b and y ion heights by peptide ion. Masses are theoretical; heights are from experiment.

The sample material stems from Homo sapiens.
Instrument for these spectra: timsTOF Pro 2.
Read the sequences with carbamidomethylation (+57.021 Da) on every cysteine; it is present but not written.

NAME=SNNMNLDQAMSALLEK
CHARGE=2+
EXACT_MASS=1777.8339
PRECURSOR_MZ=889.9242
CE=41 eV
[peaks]
(316.125 0.208) b3, (389.239 0.723) y3, (447.166 1.000) b4, (502.324 0.353) y4, (573.361 0.555) y5, (660.393 0.861) y6,
(674.293 0.746) b6, (789.320 0.717) b7, (791.433 0.486) y7, (862.470 0.549) y8, (988.415 0.642) b9, (1105.556 0.561) y10,
(1119.456 0.434) b10, (1332.683 0.890) y12, (1463.723 0.520) y13
END

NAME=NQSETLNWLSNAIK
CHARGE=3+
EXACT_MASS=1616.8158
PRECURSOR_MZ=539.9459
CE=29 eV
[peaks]
(330.141 0.646) b3, (445.277 0.814) y4, (459.183 0.701) b4, (532.309 1.000) y5, (560.231 0.455) b5, (645.393 0.437) y6,
(673.315 0.186) b6, (831.472 0.814) y7, (973.437 0.725) b8
END

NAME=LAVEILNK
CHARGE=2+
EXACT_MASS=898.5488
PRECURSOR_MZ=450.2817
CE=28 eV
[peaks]
(374.240 1.000) y3, (413.239 0.604) b4, (487.324 0.586) y4, (526.324 0.323) b5, (616.366 0.527) y5, (715.435 0.914) y6,
(786.472 0.714) y7
END

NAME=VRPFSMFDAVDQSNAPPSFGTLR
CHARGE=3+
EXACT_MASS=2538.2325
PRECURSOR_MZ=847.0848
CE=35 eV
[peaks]
(437.743 1.000) y8^2, (446.272 0.402) y4, (526.255 0.763) b9^2, (575.789 0.647) b10^2, (593.341 0.786) y5, (633.303 0.790) b11^2,
(680.373 0.308) y6, (695.341 0.652) y13^2, (697.332 0.482) b12^2, (718.370 0.692) b6, (740.848 0.179) b13^2, (777.425 0.531) y7,
(780.394 0.701) y15^2, (797.870 0.393) b14^2, (833.388 0.665) b15^2, (874.478 0.862) y8, (945.515 0.438) y9, (973.957 0.581) b18^2,
(980.466 0.478) b8, (1051.503 0.326) b9, (1150.571 0.710) b10, (1265.598 0.428) b11
END

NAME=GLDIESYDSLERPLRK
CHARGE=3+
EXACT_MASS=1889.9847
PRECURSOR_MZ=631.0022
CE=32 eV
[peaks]
(286.140 0.325) b3, (399.224 0.321) b4, (499.809 0.506) y8^2, (513.351 0.313) y4, (528.266 0.185) b5, (557.322 0.665) y9^2,
(615.298 0.261) b6, (638.854 0.337) y10^2, (682.370 0.774) y11^2, (746.891 0.860) y12^2, (803.433 1.000) y13^2, (860.947 0.466) y14^2
END

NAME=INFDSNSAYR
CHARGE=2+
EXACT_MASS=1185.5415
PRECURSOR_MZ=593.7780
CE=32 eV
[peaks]
(228.134 0.513) b2, (409.219 0.345) y3, (490.230 0.293) b4, (496.251 0.322) y4, (577.262 0.542) b5, (610.294 0.681) y5,
(691.305 0.252) b6, (697.326 1.000) y6, (812.353 0.675) y7, (959.422 0.898) y8, (1073.465 0.359) y9
END

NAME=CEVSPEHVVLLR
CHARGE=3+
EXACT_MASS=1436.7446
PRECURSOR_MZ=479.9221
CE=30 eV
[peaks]
(288.203 0.373) y2, (368.745 0.542) y6^2, (389.149 0.308) b3, (401.287 0.362) y3, (476.181 0.308) b4, (481.793 0.450) y8^2,
(500.355 0.411) y4, (525.309 0.327) y9^2, (573.234 0.297) b5, (574.843 0.504) y10^2, (599.424 1.000) y5, (639.364 0.479) y11^2,
(702.276 0.302) b6, (736.483 0.651) y6, (839.335 0.229) b7, (865.525 0.376) y7, (962.578 0.243) y8
END

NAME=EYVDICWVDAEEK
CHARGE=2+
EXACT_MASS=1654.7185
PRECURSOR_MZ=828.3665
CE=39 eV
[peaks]
(293.113 0.428) b2, (392.182 0.693) b3, (405.198 0.591) y3, (476.235 0.740) y4, (507.209 1.000) b4, (591.262 0.549) y5,
(620.293 0.875) b5, (690.330 0.423) y6, (780.323 0.177) b6, (876.410 0.851) y7, (1036.440 0.637) y8, (1149.525 0.465) y9,
(1180.498 0.465) b9, (1264.551 0.330) y10, (1380.578 0.233) b11
END

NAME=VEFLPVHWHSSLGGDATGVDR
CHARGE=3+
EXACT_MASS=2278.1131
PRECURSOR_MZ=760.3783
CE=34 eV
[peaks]
(229.118 0.611) b2, (376.187 0.383) b3, (446.236 0.443) y4, (489.271 0.339) b4, (586.324 0.196) b5, (618.321 0.367) y6,
(660.330 0.301) b11^2, (716.872 0.361) b12^2, (745.383 0.519) b13^2, (797.871 0.266) y15^2, (822.451 0.351) b7, (847.390 0.399) y9,
(847.406 0.364) y16^2, (866.926 0.367) b16^2, (895.932 1.000) y17^2, (917.450 0.310) b17^2, (995.495 0.465) b19^2, (1026.008 0.342) y19^2,
(1047.506 0.503) y11, (1090.530 0.247) y20^2, (1271.597 0.282) y13
END

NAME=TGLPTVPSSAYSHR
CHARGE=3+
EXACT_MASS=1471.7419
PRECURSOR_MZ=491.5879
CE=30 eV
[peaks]
(399.210 0.234) y3, (452.717 1.000) y8^2, (470.261 0.287) b5, (562.273 0.303) y4, (569.329 0.389) b6, (601.302 0.222) y11^2,
(633.310 0.259) y5, (686.354 0.215) y13^2, (720.342 0.594) y6, (807.374 0.291) y7, (904.427 0.477) y8, (1003.496 0.159) y9,
(1104.543 0.167) y10
END

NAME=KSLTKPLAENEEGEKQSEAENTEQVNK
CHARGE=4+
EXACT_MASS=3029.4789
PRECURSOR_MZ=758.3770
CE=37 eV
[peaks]
(360.224 0.510) y3, (430.266 0.413) b4, (488.283 0.304) y4, (606.335 1.000) b11^2, (617.325 0.498) y5, (718.373 0.255) y6,
(763.888 0.138) b14^2, (832.416 0.595) y7, (839.535 0.526) b8, (845.898 0.648) y15^2, (891.965 0.773) b16^2, (961.458 0.741) y8,
(1031.962 0.530) y18^2, (1082.620 0.376) b10, (1096.483 0.405) y19^2, (1100.042 0.631) b20^2, (1132.001 0.344) y20^2, (1237.070 0.563) y22^2,
(1248.570 0.271) y11, (1526.770 0.198) b14
END

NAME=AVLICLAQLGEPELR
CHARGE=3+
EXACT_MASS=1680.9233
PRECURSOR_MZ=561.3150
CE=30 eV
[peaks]
(288.203 0.993) y2, (417.246 0.852) y3, (514.298 1.000) y4, (643.341 0.845) y5, (700.362 0.345) y6, (813.446 0.486) y7,
(941.505 0.493) y8
END

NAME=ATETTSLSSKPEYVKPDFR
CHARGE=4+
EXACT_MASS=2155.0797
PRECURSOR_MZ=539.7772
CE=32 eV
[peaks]
(322.187 0.379) y2, (462.751 0.369) y7^2, (534.267 1.000) y4, (575.798 0.409) y9^2, (662.362 0.374) y5, (683.362 0.512) y11^2,
(726.878 0.209) y12^2, (761.430 0.153) y6, (783.420 0.384) y13^2, (791.378 0.261) b8, (826.936 0.463) y14^2, (860.444 0.234) b16^2,
(877.460 0.372) y15^2, (1006.505 0.352) b10, (1053.536 0.175) y8, (1150.589 0.163) y9
END

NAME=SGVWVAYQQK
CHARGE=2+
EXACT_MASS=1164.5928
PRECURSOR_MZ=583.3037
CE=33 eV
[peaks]
(244.129 0.674) b3, (275.171 0.577) y2, (403.230 0.489) y3, (430.208 0.516) b4, (566.293 1.000) y4, (600.314 0.577) b6,
(637.330 0.828) y5, (736.399 0.366) y6, (922.478 0.256) y7, (1078.568 0.551) y9
END